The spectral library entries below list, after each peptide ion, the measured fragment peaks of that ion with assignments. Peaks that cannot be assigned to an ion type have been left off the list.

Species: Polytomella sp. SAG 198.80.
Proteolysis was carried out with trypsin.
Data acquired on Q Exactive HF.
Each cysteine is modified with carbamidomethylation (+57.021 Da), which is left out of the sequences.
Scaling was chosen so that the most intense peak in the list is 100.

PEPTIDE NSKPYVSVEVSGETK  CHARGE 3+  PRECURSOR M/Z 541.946
129.10 6 y1-H2O
147.11 4 y1
202.08 29 b2
230.15 3 y2-H2O
248.16 13 y2
312.16 4 b3-H2O
360.19 8 int(PYV)
375.15 3 int(SGET)
377.20 3 y3
434.23 22 y4
447.22 6 int(PYVS)
503.25 6 y5-H2O
521.26 68 y5
572.28 10 b5-H2O
590.29 15 b5
620.33 64 y6
689.36 10 b6
731.35 34 y7-H2O
749.37 100 y7
758.38 34 b7-H2O
776.39 27 b7
848.44 17 y8
935.47 14 y9
Chance of being right: 0.99

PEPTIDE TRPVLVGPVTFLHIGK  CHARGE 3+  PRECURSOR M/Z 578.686
110.07 3 immonium H
120.08 4 immonium F
129.10 3 y1-H2O
147.11 2 y1
204.13 2 y2
241.13 2 b2-NH3
317.22 3 y3
364.24 1 int(LHI)
398.22 6 int(FLH)
426.28 2 a4
454.28 26 b4
499.27 13 int(TFLH)
506.30 2 y9++
539.37 15 a5
567.36 71 b5
666.43 23 b6
695.45 5 a7
714.43 14 y6
723.45 100 b7
815.48 55 y7
914.54 16 y8
919.57 4 b9
1011.60 7 y9
1068.62 11 y10
Chance of being right: 0.99

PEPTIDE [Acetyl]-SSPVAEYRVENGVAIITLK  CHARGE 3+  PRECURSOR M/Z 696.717
129.10 3 y1-H2O
130.09 2 y1-NH3
136.08 4 immonium Y
147.11 3 y1
260.20 4 y2
268.17 2 int(PVA)
271.14 1 int(NGV)
286.14 1 a3
296.12 2 b3-H2O
361.25 6 y3
413.20 2 b4
456.32 2 y4-H2O
474.33 2 y4
587.41 3 y5
658.45 6 y6
707.33 7 b13-NH3++
738.43 21 y13++
802.94 17 y14++
838.47 100 y15++
888.00 52 y16++
936.53 15 y17++
Chance of being right: 0.99

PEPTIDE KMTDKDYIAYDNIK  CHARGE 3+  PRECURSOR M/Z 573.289
129.10 21 y1-H2O
130.09 7 y1-NH3
136.08 18 immonium Y
147.11 15 y1
260.20 10 y2
350.13 5 int(AYD)
374.24 9 y3
393.14 6 int(YDN)
460.20 4 int(TDKD)
464.18 9 int(AYDN)
476.22 13 b4
489.27 17 y4
549.27 12 y9-NH3++
604.31 11 b5
652.33 38 y5
701.32 10 b6-H2O
723.37 100 y6
836.44 22 y7
882.41 15 b7
Chance of being right: 0.99

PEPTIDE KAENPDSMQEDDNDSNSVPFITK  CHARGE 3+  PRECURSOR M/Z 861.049
120.08 4 immonium F
129.10 4 y1-H2O
147.11 3 y1
248.16 7 y2
300.12 2 int(PDS)
315.13 2 int(AEN)
329.18 3 b3
358.21 5 int(PFI)
361.24 4 y3
426.20 10 b4-NH3
443.22 3 b4
459.26 4 int(PFIT)
508.31 4 y4
559.21 4 int(PDSMQ)
605.37 100 y5
655.30 12 b6
724.33 7 b7-H2O
742.33 20 b7
791.46 14 y7
873.37 22 b8
905.50 12 y8
992.54 11 y9
1001.44 27 b9
1107.58 13 y10
1130.46 12 b10
Chance of being right: 0.99

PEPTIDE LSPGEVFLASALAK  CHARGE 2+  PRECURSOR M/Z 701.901
120.08 4 immonium F
127.09 1 int(PG-CO)
129.10 2 y1-H2O
130.09 1 y1-NH3
147.11 2 y1
155.08 5 int(PG)
173.13 2 a2
183.11 1 b2-H2O
201.12 3 b2
218.15 4 y2
229.12 1 int(EV)
233.17 1 int(FL-CO)
242.11 1 int(SPG)
261.16 1 int(FL)
272.16 1 int(LAS)
280.17 1 b3-H2O
284.12 26 int(PGE)
286.14 2 int(GEV)
331.23 5 y3
337.19 1 b4-H2O
343.20 3 int(LASA)
355.20 9 b4
371.16 2 int(SPGE)
383.19 17 int(PGEV)
402.27 3 y4
489.30 15 y5
530.26 10 int(PGEVF)
560.34 26 y6
601.84 15 y12++
673.42 35 y7
820.49 100 y8
919.56 44 y9
1048.59 23 y10
1105.62 92 y11
1202.67 43 y12
Chance of being right: 0.99